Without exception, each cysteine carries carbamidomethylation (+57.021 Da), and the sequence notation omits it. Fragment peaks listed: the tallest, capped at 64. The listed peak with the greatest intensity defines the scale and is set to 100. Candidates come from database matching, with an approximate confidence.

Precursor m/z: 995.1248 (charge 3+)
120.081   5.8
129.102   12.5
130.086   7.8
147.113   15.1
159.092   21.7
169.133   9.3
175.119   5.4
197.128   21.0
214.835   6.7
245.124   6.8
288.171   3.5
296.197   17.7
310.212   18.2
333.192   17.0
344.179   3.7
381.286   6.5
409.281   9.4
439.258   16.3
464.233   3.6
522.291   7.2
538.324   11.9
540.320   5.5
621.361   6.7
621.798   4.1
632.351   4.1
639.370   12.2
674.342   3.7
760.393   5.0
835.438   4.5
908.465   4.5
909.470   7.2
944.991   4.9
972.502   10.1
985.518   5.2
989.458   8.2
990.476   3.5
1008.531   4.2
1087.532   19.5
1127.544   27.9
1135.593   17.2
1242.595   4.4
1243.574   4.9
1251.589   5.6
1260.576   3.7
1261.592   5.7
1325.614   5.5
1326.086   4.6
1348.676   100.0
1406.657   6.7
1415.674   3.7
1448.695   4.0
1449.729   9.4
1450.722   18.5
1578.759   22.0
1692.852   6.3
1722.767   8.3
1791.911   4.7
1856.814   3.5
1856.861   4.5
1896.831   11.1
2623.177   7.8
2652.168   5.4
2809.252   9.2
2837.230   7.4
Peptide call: VGFVFREHN(deam)SSPGYYDGRYWTMWK
Reliability: 0.90
Modifications: deamidation on N9; Elemental formula: C140H187N35O37S; Error: -0.7 ppm; Share of listed intensity explained: 39%; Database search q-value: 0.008; Precursor neutral mass: 2982.353 Da
Annotated peaks: {"1127.544": "y(8)", "1578.759": "b(14)", "159.092": "immonium W", "1087.532": "b(9)", "333.192": "y(2)", "147.113": "y(1)", "129.102": "a(2)", "1896.831": "y(15)", "972.502": "b(8)", "2809.252": "y(22)-H2O", "1722.767": "y(13)", "989.458": "parent-NH3 3+", "130.086": "y(1)-NH3", "2837.230": "b(23)", "120.081": "immonium F", "1261.592": "b(11)", "1251.589": "b(21)-H2O 2+", "1243.574": "b(11)-H2O", "1326.086": "b(22) 2+", "835.438": "b(7)", "1242.595": "y(9)", "621.798": "y(9) 2+", "1415.674": "b(13)", "1260.576": "b(21) 2+", "464.233": "y(3)", "1856.814": "b(16)"}

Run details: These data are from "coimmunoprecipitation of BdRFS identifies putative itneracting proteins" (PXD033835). The specimen is from Brachypodium distachyon. Conditions of this sample: material: leaf; health: healthy; extract: co-immunoprecipitation eluate, in-gel trypsin digest. Digestion was done with trypsin. These spectra were measured on Q Exactive HF. Fragment peaks have been charge-reduced to 1+ wherever their charge could be determined.